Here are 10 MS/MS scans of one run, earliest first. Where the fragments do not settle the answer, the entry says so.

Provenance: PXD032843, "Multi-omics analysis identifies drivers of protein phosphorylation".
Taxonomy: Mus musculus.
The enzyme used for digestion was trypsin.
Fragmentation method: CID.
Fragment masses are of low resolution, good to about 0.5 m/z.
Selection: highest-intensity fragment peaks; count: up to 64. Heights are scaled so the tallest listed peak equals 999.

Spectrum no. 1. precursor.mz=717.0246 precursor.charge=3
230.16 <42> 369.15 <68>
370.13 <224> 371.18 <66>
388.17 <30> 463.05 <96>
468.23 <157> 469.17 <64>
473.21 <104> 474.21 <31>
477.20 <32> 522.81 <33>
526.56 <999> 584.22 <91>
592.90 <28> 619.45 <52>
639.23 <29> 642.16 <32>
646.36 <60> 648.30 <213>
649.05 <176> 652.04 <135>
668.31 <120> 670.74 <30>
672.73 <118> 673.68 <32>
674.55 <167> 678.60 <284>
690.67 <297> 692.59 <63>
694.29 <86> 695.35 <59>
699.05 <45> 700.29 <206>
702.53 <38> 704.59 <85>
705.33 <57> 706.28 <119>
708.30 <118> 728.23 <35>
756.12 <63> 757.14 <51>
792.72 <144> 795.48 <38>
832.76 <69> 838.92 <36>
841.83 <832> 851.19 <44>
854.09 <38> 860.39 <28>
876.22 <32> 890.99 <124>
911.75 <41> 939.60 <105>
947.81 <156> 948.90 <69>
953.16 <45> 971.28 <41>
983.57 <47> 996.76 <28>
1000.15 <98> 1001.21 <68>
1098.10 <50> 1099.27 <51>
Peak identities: 369.15 y3 +PPR; 468.23 y4 +V; 694.29 y6 +PE; 526.56 y7 2+ +K(tmt); 648.30 y9 2+ +ED; 706.28 y10 2+ +D; 388.17 b2 +(tmt)-AS; 652.04 b4 +PS(ph); 890.99 b12 2+; 939.60 b13 2+ +P; 792.72 b11-H3PO4 2+; 370.13 b2-H2O or b5 2+; 584.22 y8 2+ or y14-H3PO4 3+; 841.83 b12-H3PO4 2+ or b11 2+; 469.17 y4 M+1
Rank 1: (tmt)-ASPS(ph)SDEDK(tmt)PEVPPR, 45%; or (tmt)-ASPSS(ph)DEDK(tmt)PEVPPR, 35%; or (tmt)-AS(ph)PSSDEDK(tmt)PEVPPR, 15%
Precursor neutral mass: 2148.052 Da

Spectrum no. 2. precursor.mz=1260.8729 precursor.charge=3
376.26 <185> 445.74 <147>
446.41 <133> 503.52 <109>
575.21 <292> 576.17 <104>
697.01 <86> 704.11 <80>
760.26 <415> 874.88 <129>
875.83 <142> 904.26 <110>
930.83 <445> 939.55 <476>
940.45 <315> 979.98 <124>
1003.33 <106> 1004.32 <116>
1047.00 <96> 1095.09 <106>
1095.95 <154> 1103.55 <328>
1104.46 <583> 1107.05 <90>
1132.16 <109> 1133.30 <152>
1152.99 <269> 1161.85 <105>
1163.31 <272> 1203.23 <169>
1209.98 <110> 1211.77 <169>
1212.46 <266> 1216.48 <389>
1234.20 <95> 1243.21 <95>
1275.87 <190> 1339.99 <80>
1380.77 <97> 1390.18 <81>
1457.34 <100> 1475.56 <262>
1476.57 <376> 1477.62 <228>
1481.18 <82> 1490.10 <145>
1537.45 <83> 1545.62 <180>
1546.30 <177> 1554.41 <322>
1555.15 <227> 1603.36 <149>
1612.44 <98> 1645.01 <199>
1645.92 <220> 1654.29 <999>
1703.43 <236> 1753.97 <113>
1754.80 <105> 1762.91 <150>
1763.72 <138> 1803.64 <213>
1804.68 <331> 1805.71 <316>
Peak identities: 376.26 y1 +K(tmt); 446.41 y5 2+; 1095.95 y16 2+; 1152.99 y17 2+ +N; 1603.36 y25 2+; 575.21 b3 +(tmt)-TED; 704.11 b4 +E; 904.26 b6 +SL; 1003.33 b7 +V; 1475.56 b11; 1803.64 b14 +NVD; 1645.01 b26 2+; 760.26 y11-H3PO4 2+; 979.98 y14-H2O 2+; 1339.99 y21-H3PO4 2+; 1554.41 y25-H3PO4 2+; 1104.46 a8 or y17-H3PO4 2+; 576.17 b3 M+1
Rank 1: (tmt)-TEDESLVENNDNVDETEGS(ph)EEEDREN(deam)DK(tmt) with an M+1 precursor, 25%; or (tmt)-TEDESLVENNDNVDETEGS(ph)EEEDRENDK(tmt) with an M+2 precursor, 20%; or (tmt)-TEDESLVENN(deam)DNVDETEGS(ph)EEEDRENDK(tmt) with an M+1 precursor, 15%; or (tmt)-TEDESLVENNDNVDET(ph)EGSEEEDRENDK(tmt) with an M+2 precursor, 10%
Precursor neutral mass: 3779.597 Da (M+1 peak)

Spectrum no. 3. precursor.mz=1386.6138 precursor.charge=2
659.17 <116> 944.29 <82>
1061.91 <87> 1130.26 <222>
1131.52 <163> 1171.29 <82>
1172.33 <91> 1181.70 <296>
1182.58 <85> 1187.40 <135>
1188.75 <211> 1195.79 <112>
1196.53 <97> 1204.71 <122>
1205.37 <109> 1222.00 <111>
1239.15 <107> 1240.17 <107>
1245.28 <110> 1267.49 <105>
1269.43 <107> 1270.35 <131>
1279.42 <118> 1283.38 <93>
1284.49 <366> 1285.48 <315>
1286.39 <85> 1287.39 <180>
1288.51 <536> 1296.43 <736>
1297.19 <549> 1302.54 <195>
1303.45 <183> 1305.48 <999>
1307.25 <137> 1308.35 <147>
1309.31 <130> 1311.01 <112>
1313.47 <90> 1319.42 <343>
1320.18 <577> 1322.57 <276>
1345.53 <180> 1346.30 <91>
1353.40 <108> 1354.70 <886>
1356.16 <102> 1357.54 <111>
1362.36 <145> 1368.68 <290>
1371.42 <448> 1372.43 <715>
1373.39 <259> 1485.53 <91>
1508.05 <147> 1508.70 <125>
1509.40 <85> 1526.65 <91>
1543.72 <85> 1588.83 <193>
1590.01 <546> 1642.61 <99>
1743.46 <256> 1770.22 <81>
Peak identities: 1130.26 y10; 1187.40 y11 +G; 1371.42 y13 +PS; 1642.61 y16 +GTL; 659.17 b4; 1287.39 b10; 1353.40 y13-H2O; 944.29 b7-H3PO4; 1269.43 b10-H2O; 1270.35 b10-NH3; 1302.54 b11-H3PO4; 1543.72 b14-H3PO4; 1204.71 b22-H3PO4 2+; 1372.43 a11; 1303.45 b11-H3PO4 M+1
Rank 1: (tmt)-TLSQS(ph)SESGTLPSGPPGHTM(ox)EVSC(cam) with an M+1 precursor, 35%; or (tmt)-TLSQSS(ph)ESGTLPSGPPGHTM(ox)EVSC(cam) with an M+1 precursor, 20%; or (tmt)-TLS(ph)QSSESGTLPSGPPGHTM(ox)EVSC(cam) with an M+1 precursor, 15%; or (tmt)-TLSQSSES(ph)GTLPSGPPGHTM(ox)EVSC(cam) with an M+1 precursor, 10%
Precursor neutral mass: 2771.213 Da (M+1 peak)

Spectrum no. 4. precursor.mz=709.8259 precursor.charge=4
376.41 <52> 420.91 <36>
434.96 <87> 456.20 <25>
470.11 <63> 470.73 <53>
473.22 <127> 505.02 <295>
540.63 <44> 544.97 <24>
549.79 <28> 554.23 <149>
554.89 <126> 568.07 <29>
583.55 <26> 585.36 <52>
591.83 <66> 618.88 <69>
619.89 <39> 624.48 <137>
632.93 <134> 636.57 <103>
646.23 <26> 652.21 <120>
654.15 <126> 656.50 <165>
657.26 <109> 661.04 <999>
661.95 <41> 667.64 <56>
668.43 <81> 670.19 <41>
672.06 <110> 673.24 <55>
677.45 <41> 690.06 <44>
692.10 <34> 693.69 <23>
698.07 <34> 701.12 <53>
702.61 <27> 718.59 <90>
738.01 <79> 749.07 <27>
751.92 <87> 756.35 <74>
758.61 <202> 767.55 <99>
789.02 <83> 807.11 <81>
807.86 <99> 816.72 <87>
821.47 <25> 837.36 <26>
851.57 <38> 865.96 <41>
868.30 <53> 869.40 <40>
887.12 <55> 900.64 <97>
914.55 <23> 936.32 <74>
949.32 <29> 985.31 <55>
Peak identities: 376.41 y1 +K(tmt); 473.22 y2 +P; 751.92 y11 2+; 865.96 y13 2+ +VE; 585.36 b3 +(tmt)-HAF; 434.96 b6 2+ +SPV; 767.55 y12-H3PO4 2+; 900.64 y14-H3PO4 2+; 505.02 b8-H3PO4 2+; 618.88 b10-H3PO4 2+; 698.07 b12-H3PO4 2+; 554.23 b9-H3PO4 2+ or b8 2+; 816.72 y12 2+ or y13-H3PO4 2+
Rank 1: (tmt)-HAFSPVAS(ph)VESAS(ph)GETLHS(ph)PK(tmt), 40%; or (tmt)-HAFSPVAS(ph)VESASGET(ph)LHS(ph)PK(tmt), 20%; or (tmt)-HAFSPVAS(ph)VES(ph)ASGETLHS(ph)PK(tmt), 15%; or (tmt)-HAFSPVAS(ph)VES(ph)AS(ph)GETLHSPK(tmt), 10%
Precursor neutral mass: 2835.274 Da

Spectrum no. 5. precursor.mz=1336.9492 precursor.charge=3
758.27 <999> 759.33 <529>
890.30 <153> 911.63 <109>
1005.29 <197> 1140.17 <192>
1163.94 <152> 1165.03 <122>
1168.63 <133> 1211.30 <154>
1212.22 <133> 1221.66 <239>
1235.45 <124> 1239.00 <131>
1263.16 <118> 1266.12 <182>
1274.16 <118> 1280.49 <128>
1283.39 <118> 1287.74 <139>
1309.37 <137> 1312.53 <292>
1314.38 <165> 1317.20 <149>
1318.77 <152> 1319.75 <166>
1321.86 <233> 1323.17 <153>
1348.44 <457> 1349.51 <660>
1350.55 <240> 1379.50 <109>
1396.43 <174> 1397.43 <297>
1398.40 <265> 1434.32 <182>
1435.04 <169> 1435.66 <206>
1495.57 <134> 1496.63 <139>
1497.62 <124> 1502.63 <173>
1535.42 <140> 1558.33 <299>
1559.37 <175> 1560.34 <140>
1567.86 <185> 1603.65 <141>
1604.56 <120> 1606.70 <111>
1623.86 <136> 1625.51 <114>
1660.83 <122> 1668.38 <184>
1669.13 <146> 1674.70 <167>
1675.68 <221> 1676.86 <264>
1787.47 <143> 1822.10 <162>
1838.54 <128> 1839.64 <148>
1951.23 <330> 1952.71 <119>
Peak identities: 758.27 y6; 1211.30 y10; 1396.43 y12 +AN; 1495.57 y13 +V; 1838.54 y17; 890.30 b7; 1005.29 b8 +D; 1348.44 b12; 1603.65 b15 +PSA; 1674.70 b16 +A; 1434.32 b28 2+; 1952.71 y18-NH3; 759.33 y6 M+1; 1212.22 y10 M+1; 1496.63 y13 M+1; 1604.56 b15 M+1; 1839.64 y17 M+1
Rank 1: (tmt)-GQPGSAYDGTGQPSAAYLSMSQGAVANANST(ph)PPPYER with an M+2 precursor, 50%; or (tmt)-GQPGSAYDGTGQPSAAYLSMSQGAVANANS(ph)TPPPYER with an M+2 precursor, 35%
Precursor neutral mass: 4007.826 Da (M+2 peak)

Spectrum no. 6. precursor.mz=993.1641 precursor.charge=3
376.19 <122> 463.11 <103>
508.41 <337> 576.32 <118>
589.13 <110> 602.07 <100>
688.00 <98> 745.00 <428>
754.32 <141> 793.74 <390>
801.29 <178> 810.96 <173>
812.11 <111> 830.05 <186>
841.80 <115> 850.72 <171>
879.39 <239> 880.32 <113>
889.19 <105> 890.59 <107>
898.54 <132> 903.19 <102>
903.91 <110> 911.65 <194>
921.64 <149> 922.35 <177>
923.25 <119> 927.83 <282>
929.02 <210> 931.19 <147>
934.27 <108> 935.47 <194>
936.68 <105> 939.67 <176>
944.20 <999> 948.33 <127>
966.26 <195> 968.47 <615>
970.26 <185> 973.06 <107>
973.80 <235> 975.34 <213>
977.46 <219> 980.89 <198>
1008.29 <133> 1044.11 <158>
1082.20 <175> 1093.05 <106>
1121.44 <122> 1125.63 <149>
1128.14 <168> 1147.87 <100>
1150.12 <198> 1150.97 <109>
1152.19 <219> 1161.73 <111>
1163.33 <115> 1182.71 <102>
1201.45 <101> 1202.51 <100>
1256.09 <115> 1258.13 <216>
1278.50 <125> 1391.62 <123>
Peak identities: 376.19 y1 +K(tmt); 463.11 y2 +S; 576.32 y3 +L; 1121.44 y8; 508.41 b5 2+; 1182.71 b6 +S(ph); 793.74 b9 2+ +C(cam)ED; 850.72 b10 2+ +I; 1093.05 b15 2+; 745.00 b9-H3PO4 2+; 830.05 b11-H3PO4 2+; 944.20 b13-H3PO4 2+; 1044.11 b15-H3PO4 2+; 1152.19 b17-H3PO4 2+; 879.39 b12-H3PO4 2+ or b11 2+
Rank 1: (tmt)-AIEK(tmt)DS(ph)C(cam)EDIGVEEASELSK(tmt) with an M+1 precursor, 98%
PTMs: a TMT 6/10/11-plex tag on the N-terminus, a TMT 6/10/11-plex tag on K4, phosphorylation on S6, carbamidomethylation on C7 and a TMT 6/10/11-plex tag on K20
Elemental formula: C114[13C]12H210N26[15N]3O48PS
Precursor neutral mass: 2976.470 Da (M+1 peak)
Stretches of unproven order: A1-D5, C7-D9, G11-V12, E13-A15, S16-E17

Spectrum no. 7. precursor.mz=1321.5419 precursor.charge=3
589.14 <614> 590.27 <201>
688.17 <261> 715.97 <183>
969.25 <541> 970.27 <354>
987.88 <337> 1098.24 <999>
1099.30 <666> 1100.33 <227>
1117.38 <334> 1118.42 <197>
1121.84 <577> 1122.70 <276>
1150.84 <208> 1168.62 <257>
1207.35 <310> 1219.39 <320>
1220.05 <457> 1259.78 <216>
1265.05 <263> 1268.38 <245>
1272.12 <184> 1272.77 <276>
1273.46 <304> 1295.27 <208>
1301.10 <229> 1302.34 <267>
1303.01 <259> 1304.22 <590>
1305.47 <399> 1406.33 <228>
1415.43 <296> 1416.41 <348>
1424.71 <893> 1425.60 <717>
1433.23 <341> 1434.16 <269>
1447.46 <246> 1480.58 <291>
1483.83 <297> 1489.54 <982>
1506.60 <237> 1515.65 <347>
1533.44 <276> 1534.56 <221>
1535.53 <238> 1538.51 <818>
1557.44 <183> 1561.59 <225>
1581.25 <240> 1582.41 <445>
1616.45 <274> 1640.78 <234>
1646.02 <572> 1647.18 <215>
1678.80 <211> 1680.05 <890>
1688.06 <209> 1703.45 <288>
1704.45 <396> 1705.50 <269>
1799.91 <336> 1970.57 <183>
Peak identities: 589.14 b3 +(tmt)-EET; 969.25 b7; 1098.24 b8 +E; 1582.41 b12; 1121.84 b18 2+; 1150.84 b19 2+ +G; 1207.35 b20 2+ +L; 1415.43 b23 2+ +DDW; 688.17 y6-H3PO4; 1301.10 y10-H2O; 1302.34 y10-NH3; 590.27 b3 M+1; 970.27 b7 M+1; 1099.30 b8 M+1
Rank 1: (tmt)-EETPPSVEPEEEEDTEDAGLDDWEAM(ox)AS(ph)DEER with an M+1 precursor, 30%; or (tmt)-EETPPSVEPEEEEDTEDAGLDDW(ox)EAMAS(ph)DEER with an M+1 precursor, 25%
Precursor neutral mass: 3961.604 Da (M+1 peak)

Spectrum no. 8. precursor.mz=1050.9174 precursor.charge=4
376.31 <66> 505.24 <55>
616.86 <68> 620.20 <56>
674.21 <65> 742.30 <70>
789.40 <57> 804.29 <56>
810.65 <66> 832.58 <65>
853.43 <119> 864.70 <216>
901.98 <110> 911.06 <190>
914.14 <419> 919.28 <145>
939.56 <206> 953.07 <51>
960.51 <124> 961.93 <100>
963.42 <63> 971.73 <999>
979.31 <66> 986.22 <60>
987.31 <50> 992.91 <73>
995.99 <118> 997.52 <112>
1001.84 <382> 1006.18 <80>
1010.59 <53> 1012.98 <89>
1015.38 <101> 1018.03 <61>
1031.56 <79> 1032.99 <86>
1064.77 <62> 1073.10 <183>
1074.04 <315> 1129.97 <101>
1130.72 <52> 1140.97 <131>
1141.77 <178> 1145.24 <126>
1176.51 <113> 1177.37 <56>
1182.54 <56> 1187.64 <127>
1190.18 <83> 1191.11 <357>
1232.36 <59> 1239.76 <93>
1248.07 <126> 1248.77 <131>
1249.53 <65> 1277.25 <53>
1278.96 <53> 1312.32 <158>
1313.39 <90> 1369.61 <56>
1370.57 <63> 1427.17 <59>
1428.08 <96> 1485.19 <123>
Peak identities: 376.31 y1 +K(tmt); 505.24 y2 +E; 620.20 y3 +D; 1145.24 y7; 1232.36 y8 +S; 616.86 y8 2+; 674.21 y9 2+ +D; 789.40 y11 2+ +DD; 911.06 y14 2+ +DGA; 960.51 y15 2+ +V; 1129.97 y18 2+ +LPE; 1187.64 y19 2+ +D; 742.30 b11 2+; 864.70 b13 2+ +ED; 914.14 b14 2+ +V; 971.73 b15 2+ +D; 1140.97 b18 2+ +LPE; 1248.07 b20 2+ +VD; 1312.32 b22 2+ +GA; 1369.61 b23 2+ +D; 1427.17 b24 2+ +D; 919.28 y6-H3PO4; 853.43 b5-H2O or y13 2+
Rank 1: (tmt)-FSEM(ox)MDHMGGDEDVDLPEVDGADDDSQDS(ph)DDEK(tmt) with an M+1 precursor, 45%; or (tmt)-FSEMM(ox)DHMGGDEDVDLPEVDGADDDSQDS(ph)DDEK(tmt) with an M+1 precursor, 40%; or (tmt)-FSEMMDHM(ox)GGDEDVDLPEVDGADDDSQDS(ph)DDEK(tmt) with an M+1 precursor, 10%
Precursor neutral mass: 4199.640 Da (M+1 peak)

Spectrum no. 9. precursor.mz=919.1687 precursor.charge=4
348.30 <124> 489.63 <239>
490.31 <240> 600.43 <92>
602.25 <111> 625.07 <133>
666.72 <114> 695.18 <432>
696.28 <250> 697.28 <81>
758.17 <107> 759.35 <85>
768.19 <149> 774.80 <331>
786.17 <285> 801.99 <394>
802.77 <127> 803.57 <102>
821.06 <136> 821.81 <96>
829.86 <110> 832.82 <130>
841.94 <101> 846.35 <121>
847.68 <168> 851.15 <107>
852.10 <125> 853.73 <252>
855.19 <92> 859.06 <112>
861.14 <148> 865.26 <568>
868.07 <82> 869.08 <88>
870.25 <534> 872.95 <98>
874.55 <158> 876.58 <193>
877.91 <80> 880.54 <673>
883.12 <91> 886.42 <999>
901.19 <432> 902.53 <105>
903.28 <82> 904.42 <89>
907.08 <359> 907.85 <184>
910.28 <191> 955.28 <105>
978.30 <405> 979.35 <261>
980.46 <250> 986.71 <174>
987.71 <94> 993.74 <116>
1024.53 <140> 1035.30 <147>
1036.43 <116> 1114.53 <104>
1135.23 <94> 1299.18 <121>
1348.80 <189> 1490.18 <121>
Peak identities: 695.18 y7; 348.30 y7 2+; 978.30 y10 +PGE; 801.99 y16 2+; 758.17 b5; 986.71 b16-H3PO4 2+; 1035.30 b17-H3PO4 2+ or b16 2+; 696.28 y7 M+1; 979.35 y10 M+1
Rank 1: (tmt)-DPDSNPYS(ph)LLDTSEPEPPVDSEPGEPPPASAR with an M+2 precursor, 20%; or (tmt)-DPDSNPYSLLDTS(ph)EPEPPVDSEPGEPPPASAR with an M+2 precursor, 10%; or (tmt)-DPDSNPY(ph)SLLDTSEPEPPVDSEPGEPPPASAR with an M+2 precursor, 10%; or (tmt)-DPDS(ph)NPYSLLDTSEPEPPVDSEPGEPPPASAR with an M+2 precursor, 10%
Precursor neutral mass: 3672.646 Da (M+2 peak)

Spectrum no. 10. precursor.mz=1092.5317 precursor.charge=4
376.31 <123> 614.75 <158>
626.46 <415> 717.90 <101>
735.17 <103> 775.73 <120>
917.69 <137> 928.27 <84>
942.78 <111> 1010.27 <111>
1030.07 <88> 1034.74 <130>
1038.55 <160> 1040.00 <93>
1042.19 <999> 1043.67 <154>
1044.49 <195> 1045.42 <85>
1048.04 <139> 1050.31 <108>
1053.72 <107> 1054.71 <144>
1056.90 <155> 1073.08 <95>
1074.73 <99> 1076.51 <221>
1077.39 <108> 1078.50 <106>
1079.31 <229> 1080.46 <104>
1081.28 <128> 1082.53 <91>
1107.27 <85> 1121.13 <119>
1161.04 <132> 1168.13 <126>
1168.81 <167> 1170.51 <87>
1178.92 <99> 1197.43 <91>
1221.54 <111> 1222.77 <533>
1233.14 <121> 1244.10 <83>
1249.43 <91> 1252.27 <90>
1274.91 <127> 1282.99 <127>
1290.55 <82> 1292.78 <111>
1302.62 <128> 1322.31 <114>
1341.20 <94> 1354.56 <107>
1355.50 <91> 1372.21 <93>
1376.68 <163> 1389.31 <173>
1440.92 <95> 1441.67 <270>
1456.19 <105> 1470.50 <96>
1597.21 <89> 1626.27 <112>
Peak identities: 376.31 y1 +K(tmt); 1030.07 b18 2+; 1168.13 b20 2+ +LY; 1376.68 b24 2+; 1440.92 b25 2+ +E; 1082.53 y8-NH3; 1354.56 y11-H2O; 1355.50 y11-H2O M+1
Rank 1: (tmt)-SGGASEPLLPHQPSLETQLYC(cam)GQAEGGSEGPSTS(ph)GTLK(tmt) with an M+1 precursor, 25%; or (tmt)-SGGASEPLLPHQPSLETQLYC(cam)GQAEGGSEGPSTSGT(ph)LK(tmt) with an M+1 precursor, 15%; or (tmt)-SGGASEPLLPHQPSLETQLYC(cam)GQAEGGSEGPS(ph)TSGTLK(tmt) with an M+1 precursor, 10%; or (tmt)-SGGASEPLLPHQPSLETQLYC(cam)GQAEGGSEGPST(ph)SGTLK(tmt) with an M+1 precursor, 5%
Precursor neutral mass: 4366.098 Da (M+1 peak)